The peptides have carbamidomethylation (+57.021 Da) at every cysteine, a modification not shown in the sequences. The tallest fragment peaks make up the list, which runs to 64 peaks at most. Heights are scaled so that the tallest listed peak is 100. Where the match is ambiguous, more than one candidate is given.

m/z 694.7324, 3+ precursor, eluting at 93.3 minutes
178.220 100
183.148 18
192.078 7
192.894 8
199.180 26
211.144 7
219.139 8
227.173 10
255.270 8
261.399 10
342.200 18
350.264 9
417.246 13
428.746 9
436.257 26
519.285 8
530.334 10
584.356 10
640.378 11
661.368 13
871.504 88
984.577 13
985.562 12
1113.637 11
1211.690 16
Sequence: LLDMVGK[GG]VQIPIMLVGNK - fairly confident, 90%
Molecular formula: C93H164N24O25S2; Theoretical neutral mass: 2081.1741 Da; Error: +0.6 ppm; Intensity explained: 55%; Taxon: Homo sapiens; Measured neutral mass: 2081.175 Da
Identified fragments:
  183.148 internal-IP-CO
  199.180 a2
  211.144 internal-IP
  227.173 b2
  342.200 b3
  417.246 y4
  436.257 y8++
  530.334 y5
  661.368 y6
  871.504 y8
  984.577 y9
  1211.690 b10

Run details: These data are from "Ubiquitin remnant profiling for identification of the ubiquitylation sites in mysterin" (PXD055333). Biological source: Homo sapiens. Sample conditions: strain: HEK293T; material: cells; genotype: mysterin ATPase mutant (K2426A/K2775A) overexpression; extract: K-ε-GG ubiquitin remnant peptide enrichment. The peptides result from digestion with trypsin. Instrument and fragmentation method: Orbitrap Fusion Lumos, HCD.